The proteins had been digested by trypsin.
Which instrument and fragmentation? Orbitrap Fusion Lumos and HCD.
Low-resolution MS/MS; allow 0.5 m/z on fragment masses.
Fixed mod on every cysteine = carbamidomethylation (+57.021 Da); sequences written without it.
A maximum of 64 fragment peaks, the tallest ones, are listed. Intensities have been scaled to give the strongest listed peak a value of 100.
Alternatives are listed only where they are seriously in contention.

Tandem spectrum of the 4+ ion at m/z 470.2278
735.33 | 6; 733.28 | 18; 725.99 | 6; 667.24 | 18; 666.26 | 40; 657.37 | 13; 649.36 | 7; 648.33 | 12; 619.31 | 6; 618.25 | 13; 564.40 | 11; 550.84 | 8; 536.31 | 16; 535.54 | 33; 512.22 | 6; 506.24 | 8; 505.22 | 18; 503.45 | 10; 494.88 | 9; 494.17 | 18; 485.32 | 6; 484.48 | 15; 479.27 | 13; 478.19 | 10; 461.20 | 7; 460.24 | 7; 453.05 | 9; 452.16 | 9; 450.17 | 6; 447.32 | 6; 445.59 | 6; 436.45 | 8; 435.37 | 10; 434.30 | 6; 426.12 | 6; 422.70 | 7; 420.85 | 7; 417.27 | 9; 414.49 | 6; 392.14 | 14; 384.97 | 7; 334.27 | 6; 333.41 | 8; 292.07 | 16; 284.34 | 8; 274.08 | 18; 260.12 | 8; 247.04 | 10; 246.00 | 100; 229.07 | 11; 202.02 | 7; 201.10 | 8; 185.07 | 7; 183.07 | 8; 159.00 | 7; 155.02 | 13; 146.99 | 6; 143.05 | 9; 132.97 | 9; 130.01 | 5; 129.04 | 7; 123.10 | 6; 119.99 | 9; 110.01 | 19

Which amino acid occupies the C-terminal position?
R (arginine).

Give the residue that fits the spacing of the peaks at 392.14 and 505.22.
Delta = 113.08; match: leucine or isoleucine (L/I) (residue mass 113.08).

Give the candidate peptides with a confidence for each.
CLPGHWGLSHDLLGCR
Match confidence: 99%

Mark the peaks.
246.00  a2
535.54  y9^2+ or y14^3+
110.01  imm. H
274.08  b2
733.28  y6 or b6-18
505.22  y4
484.48  y12^3+
392.14  y3
657.37  y11^2+
479.27  y8^2+
618.25  y5
564.40  y10^2+ or b10-18^2+
132.97  a1
452.16  b8-18^2+
159.00  imm. W
619.31  y5 iso1
725.99  y12^2+

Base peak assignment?
Identity of m/z 246.00: a2 - the first 2 residues (CL), charge 1+, minus CO.